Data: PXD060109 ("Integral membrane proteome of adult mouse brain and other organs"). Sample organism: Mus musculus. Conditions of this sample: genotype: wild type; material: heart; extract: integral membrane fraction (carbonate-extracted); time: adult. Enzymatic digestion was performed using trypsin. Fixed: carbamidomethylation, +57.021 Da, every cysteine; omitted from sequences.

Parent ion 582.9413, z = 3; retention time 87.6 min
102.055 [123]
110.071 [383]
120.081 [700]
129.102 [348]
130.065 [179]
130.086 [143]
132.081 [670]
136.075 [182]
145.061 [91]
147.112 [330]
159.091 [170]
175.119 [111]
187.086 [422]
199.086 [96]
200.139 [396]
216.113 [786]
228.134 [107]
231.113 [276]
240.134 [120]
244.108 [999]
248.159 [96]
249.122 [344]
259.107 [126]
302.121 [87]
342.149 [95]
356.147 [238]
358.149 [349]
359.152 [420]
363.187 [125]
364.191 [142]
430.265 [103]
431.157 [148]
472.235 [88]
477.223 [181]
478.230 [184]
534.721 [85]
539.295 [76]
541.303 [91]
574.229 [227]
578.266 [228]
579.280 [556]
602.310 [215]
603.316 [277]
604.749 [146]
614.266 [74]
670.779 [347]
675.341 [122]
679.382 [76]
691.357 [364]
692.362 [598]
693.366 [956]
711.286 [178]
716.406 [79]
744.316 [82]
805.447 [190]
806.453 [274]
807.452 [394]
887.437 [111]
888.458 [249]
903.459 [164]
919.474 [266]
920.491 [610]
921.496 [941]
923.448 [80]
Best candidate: [Formyl]-REEMHLEDSANFIK
Match probability: 35%
Also possible: other - 65%
Precursor neutral mass: 1745.802 Da
Peak labels: 102.055 is E immonium, 110.071 is H immonium, 120.081 is F immonium, 129.102 is y1-H2O, 130.086 is y1-NH3, 147.112 is y1, 356.147 is b5^2, 534.721 is b8^2, 574.229 is b4, 604.749 is b10-H2O^2, 670.779 is b11^2, 679.382 is y6, 711.286 is b5, 744.316 is b12^2, 923.448 is y8